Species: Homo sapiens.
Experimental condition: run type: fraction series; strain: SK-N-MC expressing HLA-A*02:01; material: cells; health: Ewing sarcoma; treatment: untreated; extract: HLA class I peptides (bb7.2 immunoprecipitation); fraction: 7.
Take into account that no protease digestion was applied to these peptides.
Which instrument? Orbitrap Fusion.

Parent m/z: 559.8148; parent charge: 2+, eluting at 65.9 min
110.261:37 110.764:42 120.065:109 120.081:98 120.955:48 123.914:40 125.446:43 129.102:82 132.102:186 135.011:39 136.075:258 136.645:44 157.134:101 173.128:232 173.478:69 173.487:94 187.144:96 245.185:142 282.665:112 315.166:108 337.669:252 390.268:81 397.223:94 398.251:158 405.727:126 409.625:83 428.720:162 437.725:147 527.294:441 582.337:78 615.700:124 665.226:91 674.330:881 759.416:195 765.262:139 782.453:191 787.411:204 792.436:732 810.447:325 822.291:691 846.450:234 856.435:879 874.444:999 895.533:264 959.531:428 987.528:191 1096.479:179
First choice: RLQEM(+15.99)LSLL
Conf.: high
Modified residues: oxidation on M5; Molecular formula: C48H87N13O15S; Calculated monoisotopic mass: 1117.6165 Da; Matched intensity: 56%; Bonds covered: 6 of 8; From protein: Up-regulator of cell proliferation (URGCP, Q8TCY9); Taxon: Homo sapiens; Precursor neutral mass: 1117.615 Da; Stretches of unproven order: R1-Q3
Peak identities:
| m/z | ion |
|---|---|
| 874.44 | b7 |
| 674.33 | b5 |
| 856.44 | b7-H2O |
| 527.29 | b4 |
| 959.53 | a8 |
| 810.45 | b7-CH4SO |
| 337.67 | b5 2+ |
| 846.45 | a7 |
| 787.41 | b6 |
| 759.42 | a6 |
| 987.53 | b8 |
| 132.10 | y1 |
| 428.72 | b7-H2O 2+ |
| 398.25 | b3 |
| 437.73 | b7 2+ |
| 245.19 | y2 |